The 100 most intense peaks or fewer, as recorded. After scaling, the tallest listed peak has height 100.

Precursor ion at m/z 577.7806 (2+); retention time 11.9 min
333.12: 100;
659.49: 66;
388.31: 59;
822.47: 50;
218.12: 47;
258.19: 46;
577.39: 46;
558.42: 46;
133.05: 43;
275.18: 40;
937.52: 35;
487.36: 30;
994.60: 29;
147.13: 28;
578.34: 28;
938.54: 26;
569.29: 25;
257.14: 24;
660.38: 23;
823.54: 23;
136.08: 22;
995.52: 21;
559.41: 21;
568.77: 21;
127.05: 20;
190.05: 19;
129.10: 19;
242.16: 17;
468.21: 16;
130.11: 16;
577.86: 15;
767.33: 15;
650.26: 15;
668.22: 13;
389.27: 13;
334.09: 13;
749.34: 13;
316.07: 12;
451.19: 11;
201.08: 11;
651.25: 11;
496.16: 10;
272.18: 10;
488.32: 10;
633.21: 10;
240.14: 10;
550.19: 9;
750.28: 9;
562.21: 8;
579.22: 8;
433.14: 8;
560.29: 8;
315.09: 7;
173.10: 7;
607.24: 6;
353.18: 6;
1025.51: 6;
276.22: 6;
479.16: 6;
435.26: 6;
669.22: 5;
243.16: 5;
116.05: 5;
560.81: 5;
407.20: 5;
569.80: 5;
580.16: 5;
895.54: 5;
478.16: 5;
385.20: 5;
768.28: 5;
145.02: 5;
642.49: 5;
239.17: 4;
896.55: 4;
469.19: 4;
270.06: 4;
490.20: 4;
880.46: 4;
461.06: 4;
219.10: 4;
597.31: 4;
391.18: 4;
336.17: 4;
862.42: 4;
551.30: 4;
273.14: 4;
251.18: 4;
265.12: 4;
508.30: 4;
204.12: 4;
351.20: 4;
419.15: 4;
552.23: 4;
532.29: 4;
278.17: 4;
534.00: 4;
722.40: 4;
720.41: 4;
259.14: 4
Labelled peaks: 129.10 = y1-H2O, 133.05 = a1, 136.08 = imm Y, 147.13 = y1, 190.05 = a2, 218.12 = b2, 257.14 = y2-H2O, 258.19 = y2-NH3, 275.18 = y2, 315.09 = b3-H2O, 333.12 = b3, 388.31 = y3, 389.27 = y3 isotope, 468.21 = a4, 478.16 = b4-H2O, 487.36 = y4, 488.32 = y4 isotope, 496.16 = b4, 558.42 = y5, 559.41 = y5 isotope, 568.77 = precursor-H2O++, 597.31 = b5, 642.49 = y6-NH3, 650.26 = b6-H2O, 659.49 = y6, 660.38 = y6 isotope, 668.22 = b6, 669.22 = b6 isotope, 749.34 = b7-H2O, 767.33 = b7, 768.28 = b7 isotope, 822.47 = y7, 823.54 = y7 isotope, 862.42 = b8-H2O, 880.46 = b8, 937.52 = y8, 938.54 = y8 isotope, 994.60 = y9, 995.52 = y9 isotope
Plausible peptides:
1) C[+57.0215]GDYTAVIQK [0.99]
Mods: carbamidomethylation on C1; Molecular formula: C49H79N13O17S; Precursor error: +2.5 ppm; Matched intensity: 67%; Bonds covered: 9 of 9; Protein: Ribosomal protein S14 (Nmar_0796, A9A5I1); Taxon: Nitrosopumilus maritimus

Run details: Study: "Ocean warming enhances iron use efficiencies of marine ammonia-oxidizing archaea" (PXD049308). Source organism: Nitrosopumilus maritimus SCM1. Sample conditions: strain: SCM1; material: whole cells; medium: trace metal clean medium with 1 mM ammonia. Proteolytic enzyme: trypsin. MS/MS acquired on Orbitrap Fusion. Fragments were measured at unit resolution, so match them within 0.5 m/z.